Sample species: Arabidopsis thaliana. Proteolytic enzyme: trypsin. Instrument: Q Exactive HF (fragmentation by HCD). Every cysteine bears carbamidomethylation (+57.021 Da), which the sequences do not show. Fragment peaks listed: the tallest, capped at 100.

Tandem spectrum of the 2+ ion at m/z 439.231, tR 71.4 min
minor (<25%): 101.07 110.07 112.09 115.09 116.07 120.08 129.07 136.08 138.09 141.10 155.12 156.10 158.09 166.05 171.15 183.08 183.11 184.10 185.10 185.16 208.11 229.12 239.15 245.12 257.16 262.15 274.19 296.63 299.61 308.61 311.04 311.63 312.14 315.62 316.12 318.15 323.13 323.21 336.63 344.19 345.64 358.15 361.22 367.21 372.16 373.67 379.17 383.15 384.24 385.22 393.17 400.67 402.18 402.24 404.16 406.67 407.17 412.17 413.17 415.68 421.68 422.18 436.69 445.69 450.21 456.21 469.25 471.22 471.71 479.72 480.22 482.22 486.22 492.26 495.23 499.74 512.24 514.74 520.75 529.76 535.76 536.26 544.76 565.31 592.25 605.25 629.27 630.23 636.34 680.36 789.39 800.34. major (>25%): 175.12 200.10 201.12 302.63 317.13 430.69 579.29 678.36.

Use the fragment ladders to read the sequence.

Precursor m/z 439.231 at 2+ works out to 876.447 Da neutral mass.

We read the y series from the C-terminus, starting from water plus a proton (19.018):
y1 175.12: +156.10 = R
y2 262.15: +87.03 = S
y3 361.22: +99.07 = V
y4 492.26: +131.04 = M
y5 579.29: +87.03 = S
y6 678.36: +99.07 = V
Difference between MH+ and the last y ion: 199.09 = a gap that may be A + Q (this step gives no order)

Together the steps give [199.09 Da]VSMVSR, with each open stretch written as its mass.

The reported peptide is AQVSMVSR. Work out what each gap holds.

The gap of 199.09 is AQ, calculated 199.096.
Peptide mass: 876.449 Da (calculated).

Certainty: almost certain, 99%
Peak assignments: {"175.12": "y1", "262.15": "y2", "361.22": "y3", "492.26": "y4", "579.29": "y5", "678.36": "y6", "200.10": "b2", "158.09": "y1-17", "245.12": "y2-17", "344.19": "y3-17", "789.39": "y7-17", "183.08": "b2-17", "318.15": "VSM internal", "101.07": "Imm-Q", "112.09": "Imm-R-17"}